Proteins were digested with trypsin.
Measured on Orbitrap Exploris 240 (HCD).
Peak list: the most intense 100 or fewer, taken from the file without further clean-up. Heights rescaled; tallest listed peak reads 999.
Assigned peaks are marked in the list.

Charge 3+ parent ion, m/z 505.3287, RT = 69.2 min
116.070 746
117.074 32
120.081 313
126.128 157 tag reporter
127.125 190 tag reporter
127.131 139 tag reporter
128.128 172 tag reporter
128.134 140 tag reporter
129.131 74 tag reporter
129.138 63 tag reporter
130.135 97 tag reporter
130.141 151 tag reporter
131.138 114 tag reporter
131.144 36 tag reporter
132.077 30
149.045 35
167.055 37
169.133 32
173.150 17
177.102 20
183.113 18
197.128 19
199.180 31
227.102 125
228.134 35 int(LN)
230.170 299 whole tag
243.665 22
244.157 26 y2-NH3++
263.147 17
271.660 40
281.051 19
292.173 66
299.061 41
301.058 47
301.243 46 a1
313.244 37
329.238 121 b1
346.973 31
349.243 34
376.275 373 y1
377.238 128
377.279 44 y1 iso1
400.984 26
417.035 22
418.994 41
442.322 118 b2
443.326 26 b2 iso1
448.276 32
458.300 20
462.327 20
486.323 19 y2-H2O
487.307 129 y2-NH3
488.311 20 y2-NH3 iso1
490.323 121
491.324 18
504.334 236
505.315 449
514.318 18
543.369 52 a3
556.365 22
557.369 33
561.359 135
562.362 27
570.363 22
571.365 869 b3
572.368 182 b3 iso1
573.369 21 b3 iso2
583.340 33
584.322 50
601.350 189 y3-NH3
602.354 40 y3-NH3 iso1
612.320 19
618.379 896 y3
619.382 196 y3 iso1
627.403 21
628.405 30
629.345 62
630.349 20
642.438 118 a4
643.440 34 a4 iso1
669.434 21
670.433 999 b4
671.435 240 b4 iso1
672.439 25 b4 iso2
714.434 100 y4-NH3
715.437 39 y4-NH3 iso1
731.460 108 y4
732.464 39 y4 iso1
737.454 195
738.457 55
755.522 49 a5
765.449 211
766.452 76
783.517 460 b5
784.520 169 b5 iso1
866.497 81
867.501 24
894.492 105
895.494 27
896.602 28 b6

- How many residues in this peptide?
  Number of residues: 9.

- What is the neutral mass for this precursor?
  1512.964 Da. Working: subtract the proton mass 1.00728 from the m/z, then multiply by 3.

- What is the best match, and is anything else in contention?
  [+229.1629]-VLEVLLNQK[+229.1629] (almost certain, 99%)

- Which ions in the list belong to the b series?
  b1, b2, b3, b4, b5 and b6.

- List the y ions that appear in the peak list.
  y1, y3 and y4.

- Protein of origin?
  Sushi domain-containing protein 2 (Susd2, Q9DBX3), residues 523 to 531.

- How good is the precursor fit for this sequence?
  With a calculated m/z of 505.3288, the error comes to -0.2 ppm.